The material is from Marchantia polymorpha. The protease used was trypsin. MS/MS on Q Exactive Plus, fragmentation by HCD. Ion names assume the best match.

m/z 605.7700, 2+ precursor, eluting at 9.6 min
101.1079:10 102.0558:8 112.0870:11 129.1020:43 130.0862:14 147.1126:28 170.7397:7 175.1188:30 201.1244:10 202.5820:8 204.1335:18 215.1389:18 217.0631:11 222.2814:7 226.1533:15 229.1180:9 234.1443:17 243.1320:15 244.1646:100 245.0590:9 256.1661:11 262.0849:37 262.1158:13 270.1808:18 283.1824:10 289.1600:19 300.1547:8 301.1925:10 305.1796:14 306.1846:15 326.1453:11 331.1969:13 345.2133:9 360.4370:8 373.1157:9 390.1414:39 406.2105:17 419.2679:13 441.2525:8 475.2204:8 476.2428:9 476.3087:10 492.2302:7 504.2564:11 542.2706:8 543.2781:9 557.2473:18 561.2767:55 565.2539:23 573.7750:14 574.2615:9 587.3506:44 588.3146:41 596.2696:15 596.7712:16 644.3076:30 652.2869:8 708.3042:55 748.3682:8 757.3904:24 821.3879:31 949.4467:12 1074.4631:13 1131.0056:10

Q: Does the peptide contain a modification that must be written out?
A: The answer is yes: oxidation on M1 and oxidation on M5.

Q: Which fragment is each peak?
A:
175.1188	y1
289.1600	y3
504.2564	y5
561.2767	y6
708.3042	y7
821.3879	y8
949.4467	y9
475.2204	y9++
262.0849	b2
390.1414	b3
644.3076	y7-CH4SO
757.3904	y8-CH4SO
245.0590	b2-NH3
326.1453	b3-CH4SO
373.1157	b3-NH3
112.0870	R-NH3 immonium

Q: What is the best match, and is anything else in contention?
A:
* M(+15.99)NQIM(+15.99)GSQGGR, secure

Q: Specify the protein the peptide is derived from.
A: Exocyst complex component Sec8 (AXG93_197s1040, A0A176VWR5), residues 605 to 615; number of other genes with the same peptide: 1.

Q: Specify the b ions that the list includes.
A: b2 and b3.

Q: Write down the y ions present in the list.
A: y1, y3, y5, y6, y7, y8 and y9.